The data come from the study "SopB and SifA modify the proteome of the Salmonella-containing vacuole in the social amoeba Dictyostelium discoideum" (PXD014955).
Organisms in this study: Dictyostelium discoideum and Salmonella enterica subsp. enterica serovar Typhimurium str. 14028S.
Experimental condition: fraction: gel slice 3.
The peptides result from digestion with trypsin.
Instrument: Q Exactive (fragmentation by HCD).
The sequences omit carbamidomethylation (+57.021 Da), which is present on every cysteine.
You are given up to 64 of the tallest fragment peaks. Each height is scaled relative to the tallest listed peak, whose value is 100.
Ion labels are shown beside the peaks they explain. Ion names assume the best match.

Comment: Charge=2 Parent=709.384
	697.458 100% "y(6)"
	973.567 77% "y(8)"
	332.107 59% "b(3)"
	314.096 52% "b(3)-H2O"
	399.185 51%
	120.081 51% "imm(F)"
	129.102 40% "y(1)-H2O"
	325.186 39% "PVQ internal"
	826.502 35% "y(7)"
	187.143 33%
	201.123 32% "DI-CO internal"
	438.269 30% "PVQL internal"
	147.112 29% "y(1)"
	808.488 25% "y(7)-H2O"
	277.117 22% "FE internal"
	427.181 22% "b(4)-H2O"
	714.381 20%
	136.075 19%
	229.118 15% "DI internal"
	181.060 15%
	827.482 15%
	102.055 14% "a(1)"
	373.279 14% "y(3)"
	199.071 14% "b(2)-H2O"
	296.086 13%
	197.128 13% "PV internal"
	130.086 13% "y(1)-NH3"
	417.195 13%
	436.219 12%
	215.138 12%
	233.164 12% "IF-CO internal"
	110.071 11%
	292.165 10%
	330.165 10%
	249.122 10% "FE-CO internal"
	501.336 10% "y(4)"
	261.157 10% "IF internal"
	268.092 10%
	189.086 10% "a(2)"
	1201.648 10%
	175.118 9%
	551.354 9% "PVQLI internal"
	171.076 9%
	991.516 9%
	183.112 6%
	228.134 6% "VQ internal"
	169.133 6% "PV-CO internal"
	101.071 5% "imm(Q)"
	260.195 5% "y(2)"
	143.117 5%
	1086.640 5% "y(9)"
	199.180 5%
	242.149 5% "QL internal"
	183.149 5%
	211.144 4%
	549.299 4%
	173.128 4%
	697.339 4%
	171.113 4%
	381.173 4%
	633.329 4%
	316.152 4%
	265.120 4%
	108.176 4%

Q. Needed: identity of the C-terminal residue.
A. K = lysine.

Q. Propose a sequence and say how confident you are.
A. ESDIFEPVQLIK (prob. 99%)

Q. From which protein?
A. S5 DRBM domain-containing protein (DDB_G0293090, Q54CA5, Dictyostelium discoideum), residues 808 to 819.